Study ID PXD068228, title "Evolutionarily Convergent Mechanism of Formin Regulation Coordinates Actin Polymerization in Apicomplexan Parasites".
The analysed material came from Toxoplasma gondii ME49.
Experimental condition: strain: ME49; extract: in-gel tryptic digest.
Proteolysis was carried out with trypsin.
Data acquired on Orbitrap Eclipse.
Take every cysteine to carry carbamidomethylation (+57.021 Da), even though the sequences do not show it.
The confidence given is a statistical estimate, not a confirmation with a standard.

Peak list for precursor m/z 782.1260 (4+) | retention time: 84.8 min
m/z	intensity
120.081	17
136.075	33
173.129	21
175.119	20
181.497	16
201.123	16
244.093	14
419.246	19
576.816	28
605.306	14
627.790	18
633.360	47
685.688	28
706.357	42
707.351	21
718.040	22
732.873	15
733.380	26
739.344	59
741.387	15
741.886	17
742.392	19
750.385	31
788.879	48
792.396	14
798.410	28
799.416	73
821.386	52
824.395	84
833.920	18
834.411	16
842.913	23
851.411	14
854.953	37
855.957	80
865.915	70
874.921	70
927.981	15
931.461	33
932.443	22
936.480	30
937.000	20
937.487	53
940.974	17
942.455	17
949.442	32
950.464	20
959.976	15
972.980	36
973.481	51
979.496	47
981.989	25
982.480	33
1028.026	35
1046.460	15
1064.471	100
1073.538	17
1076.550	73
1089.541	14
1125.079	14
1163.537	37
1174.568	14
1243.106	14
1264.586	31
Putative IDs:
- RM(ox)DFVPERSEVDVATITVDQDTADMLR (prob. 99%)
PTMs: oxidation on M2; Monoisotopic mass: 3124.4805 Da; Intensity explained: 45%; Bond coverage: 13 of 26; Precursor neutral mass: 3124.475 Da; Residues whose order the peaks leave open: R1-D12, A23-D24, M25-L26
Identified fragments: y1+ at 175.119, y3+ at 419.246, y5+ at 605.306, y6+ at 706.357, y7+ at 821.386, y8+ at 949.442, y9+ at 1064.471, y10+ at 1163.537, y11+ at 1264.586, b12++ at 739.344, b13++ at 788.879, b14++ at 824.395, b15++ at 874.921, b16++ at 931.461, b17++ at 981.989, y9-H2O+ at 1046.460, b15-H2O++ at 865.915, b17-H2O++ at 972.980, b17-NH3++ at 973.481, internal-TV-CO at 173.129, internal-TV at 201.123, internal-DQ at 244.093, immonium F at 120.081